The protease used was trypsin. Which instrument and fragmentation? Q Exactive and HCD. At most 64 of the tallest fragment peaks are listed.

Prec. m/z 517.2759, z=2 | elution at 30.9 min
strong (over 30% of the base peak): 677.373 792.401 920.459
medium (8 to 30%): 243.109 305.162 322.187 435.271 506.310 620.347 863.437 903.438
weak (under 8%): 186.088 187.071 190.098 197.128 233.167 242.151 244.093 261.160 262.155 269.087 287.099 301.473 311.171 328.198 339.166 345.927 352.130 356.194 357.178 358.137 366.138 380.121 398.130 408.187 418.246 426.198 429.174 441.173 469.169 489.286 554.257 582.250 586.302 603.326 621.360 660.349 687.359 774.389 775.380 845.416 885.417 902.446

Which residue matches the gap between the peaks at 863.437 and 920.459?
The gap equals 57.022 and corresponds to glycine (G), which has a residue mass of 57.021.

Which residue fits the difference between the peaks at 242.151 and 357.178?
Delta = 115.027; match: aspartate (D) (residue mass 115.027).

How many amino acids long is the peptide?
Peptide length = 10 residues.

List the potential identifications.
LGADGNALFR (prob. 99%)

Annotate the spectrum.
{"186.088": "int(NA)", "187.071": "int(AD)", "233.167": "int(LF-CO)", "242.151": "b3", "243.109": "int(GNA)", "244.093": "int(GAD)", "261.160": "int(LF)", "287.099": "int(DGN)", "305.162": "y2-NH3", "322.187": "y2", "339.166": "b4-H2O", "356.194": "int(GNAL)", "357.178": "b4", "358.137": "int(ADGN)", "418.246": "y3-NH3", "435.271": "y3", "489.286": "y4-NH3", "506.310": "y4", "582.250": "b7-NH3", "603.326": "y5-NH3", "620.347": "y5", "660.349": "y6-NH3", "677.373": "y6", "774.389": "y7-H2O", "775.380": "y7-NH3", "792.401": "y7", "863.437": "y8", "902.446": "y9-H2O", "903.438": "y9-NH3", "920.459": "y9"}